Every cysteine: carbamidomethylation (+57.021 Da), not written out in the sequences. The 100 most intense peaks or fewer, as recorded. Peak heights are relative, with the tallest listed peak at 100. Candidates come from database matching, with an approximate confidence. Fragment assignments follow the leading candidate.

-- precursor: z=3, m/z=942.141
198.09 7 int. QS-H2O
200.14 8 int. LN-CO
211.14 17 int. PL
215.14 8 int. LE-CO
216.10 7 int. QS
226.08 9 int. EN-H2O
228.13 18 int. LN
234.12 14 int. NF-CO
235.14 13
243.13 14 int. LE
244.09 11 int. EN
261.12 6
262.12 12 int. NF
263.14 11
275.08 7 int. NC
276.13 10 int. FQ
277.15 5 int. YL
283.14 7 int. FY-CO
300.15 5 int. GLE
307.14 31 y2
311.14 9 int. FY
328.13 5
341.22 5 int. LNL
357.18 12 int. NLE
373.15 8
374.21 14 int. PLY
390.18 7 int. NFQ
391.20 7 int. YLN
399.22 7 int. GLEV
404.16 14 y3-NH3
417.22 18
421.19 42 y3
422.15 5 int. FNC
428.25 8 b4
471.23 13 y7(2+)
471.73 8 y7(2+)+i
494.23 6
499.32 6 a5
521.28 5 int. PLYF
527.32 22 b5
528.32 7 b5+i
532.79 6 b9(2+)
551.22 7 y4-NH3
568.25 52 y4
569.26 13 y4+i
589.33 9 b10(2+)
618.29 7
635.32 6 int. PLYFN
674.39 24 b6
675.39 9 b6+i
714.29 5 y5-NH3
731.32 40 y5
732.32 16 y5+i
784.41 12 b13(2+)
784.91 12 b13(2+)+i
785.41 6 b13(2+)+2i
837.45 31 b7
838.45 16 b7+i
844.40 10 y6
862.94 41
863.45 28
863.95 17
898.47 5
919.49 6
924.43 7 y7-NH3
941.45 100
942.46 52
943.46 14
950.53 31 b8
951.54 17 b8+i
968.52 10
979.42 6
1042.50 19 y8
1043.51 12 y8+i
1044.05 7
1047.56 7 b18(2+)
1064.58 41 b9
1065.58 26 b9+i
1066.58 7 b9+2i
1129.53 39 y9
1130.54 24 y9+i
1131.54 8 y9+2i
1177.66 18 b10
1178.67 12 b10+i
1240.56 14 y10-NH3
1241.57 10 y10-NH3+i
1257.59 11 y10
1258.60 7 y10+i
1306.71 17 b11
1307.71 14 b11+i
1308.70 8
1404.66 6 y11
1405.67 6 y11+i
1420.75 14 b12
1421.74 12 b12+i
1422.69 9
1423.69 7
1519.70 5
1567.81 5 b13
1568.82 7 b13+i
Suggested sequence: KGLEVFYLNLENFQSTPLYFNCK
How sure: high
Could also be: none in contention
Modifications: only the fixed ones; Molecular formula: C132H194N30O37S; Intensity explained: 73%; Cleavages seen: 18 of 22; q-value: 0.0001; Protein: AAA domain-containing protein (Cthe_3191, A3DKA7); Protein positions: 191-213

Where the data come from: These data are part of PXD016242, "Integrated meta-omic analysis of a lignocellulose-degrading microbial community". Sample details: organism: SEM1b microbial consortium (Ruminiclostridium thermocellum, Coprothermobacter proteolyticus, Methanothermobacter thermautotrophicus and others); material: cells from culture; medium: spruce cellulose medium; time: 18 h. The sample was digested using trypsin. Acquired on Q Exactive with HCD.